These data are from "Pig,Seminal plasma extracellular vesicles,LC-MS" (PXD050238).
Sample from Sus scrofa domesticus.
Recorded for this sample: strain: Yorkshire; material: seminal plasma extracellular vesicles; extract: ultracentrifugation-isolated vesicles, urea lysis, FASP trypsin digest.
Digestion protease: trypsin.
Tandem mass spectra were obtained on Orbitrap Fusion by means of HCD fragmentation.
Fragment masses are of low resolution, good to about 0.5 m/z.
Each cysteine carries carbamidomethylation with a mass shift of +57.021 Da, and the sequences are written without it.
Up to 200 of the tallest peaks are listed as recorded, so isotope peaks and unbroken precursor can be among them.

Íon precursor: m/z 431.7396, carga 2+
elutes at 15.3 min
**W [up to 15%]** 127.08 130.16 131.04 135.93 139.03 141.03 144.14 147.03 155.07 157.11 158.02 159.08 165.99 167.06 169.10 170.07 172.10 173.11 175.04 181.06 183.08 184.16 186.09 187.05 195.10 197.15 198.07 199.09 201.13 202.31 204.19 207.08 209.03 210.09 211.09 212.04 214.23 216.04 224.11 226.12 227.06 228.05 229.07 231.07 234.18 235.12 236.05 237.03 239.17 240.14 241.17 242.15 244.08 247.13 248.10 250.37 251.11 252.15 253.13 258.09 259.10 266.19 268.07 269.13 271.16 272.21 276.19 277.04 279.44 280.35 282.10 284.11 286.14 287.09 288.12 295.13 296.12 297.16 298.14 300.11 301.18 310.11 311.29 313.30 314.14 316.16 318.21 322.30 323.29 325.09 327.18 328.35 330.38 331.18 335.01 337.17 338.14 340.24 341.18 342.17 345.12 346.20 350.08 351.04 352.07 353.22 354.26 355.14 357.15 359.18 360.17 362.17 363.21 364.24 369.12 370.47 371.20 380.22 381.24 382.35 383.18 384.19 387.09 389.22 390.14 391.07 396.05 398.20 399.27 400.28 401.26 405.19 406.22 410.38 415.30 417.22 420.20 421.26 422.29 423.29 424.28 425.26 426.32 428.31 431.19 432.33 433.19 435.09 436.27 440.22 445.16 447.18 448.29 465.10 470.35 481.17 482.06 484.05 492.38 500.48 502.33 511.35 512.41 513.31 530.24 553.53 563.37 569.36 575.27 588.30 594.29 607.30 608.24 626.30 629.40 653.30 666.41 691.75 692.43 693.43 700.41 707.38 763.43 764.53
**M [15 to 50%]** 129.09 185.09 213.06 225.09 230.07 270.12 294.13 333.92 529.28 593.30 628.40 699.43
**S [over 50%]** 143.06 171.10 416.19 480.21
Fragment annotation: b2 (171.10), a2 (143.06), y4 (480.21), y2 (294.13), y5 (593.30), y1-H2O (129.09), b3 (270.12), y6 (692.43), y1 (147.03), y7 (763.43), y5 iso1 (594.29), y4 iso1 (481.17), y6 iso1 (693.43), b6 (569.36), y7 iso1 (764.53)
Match: VAVIGEM[Oxidation]K (0.99)
Formula: C37H67N9O12S
Calculated mass: 861.4630 Da
Precursor mass error: +1.9 ppm